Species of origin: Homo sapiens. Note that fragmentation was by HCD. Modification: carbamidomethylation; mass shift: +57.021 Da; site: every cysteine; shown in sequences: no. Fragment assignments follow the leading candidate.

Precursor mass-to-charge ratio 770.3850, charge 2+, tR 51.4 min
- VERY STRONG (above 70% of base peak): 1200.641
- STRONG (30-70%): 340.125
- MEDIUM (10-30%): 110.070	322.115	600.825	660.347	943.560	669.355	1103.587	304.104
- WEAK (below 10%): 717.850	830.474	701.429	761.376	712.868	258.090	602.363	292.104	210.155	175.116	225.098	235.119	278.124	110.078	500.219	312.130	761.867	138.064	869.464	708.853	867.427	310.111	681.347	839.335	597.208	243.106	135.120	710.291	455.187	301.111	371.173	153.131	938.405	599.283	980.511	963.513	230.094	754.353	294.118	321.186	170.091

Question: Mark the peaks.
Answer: 1200.641 [y11], 340.125 [b3], 110.070 [immonium H], 322.115 [b3-H2O], 600.825 [y11^2], 660.347 [y12-H2O^2], 943.560 [y9], 669.355 [y12^2], 1103.587 [y10], 830.474 [y8], 701.429 [y7], 761.376 [parent-H2O^2], 712.868 [y13^2], 258.090 [internal-PC], 602.363 [y6], 175.116 [y1], 225.098 [internal-SH], 235.119 [internal-HP], 500.219 [internal-PCLE], 312.130 [a3], 761.867 [parent-NH3^2], 839.335 [b7], 597.208 [b5], 710.291 [b6], 371.173 [internal-PCL], 938.405 [b8], 599.283 [internal-PCLEV], 230.094 [internal-PC-CO]

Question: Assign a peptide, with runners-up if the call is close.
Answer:
#1 DSHPCLEVTAAALR	almost certain

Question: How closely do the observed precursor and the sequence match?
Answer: Since the calculated m/z is 770.3828, the error works out to +2.8 ppm.

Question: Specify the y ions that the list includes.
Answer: y1, y6, y7, y8, y9, y10, y11, y12 and y13.

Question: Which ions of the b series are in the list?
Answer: b3, b5, b6, b7 and b8.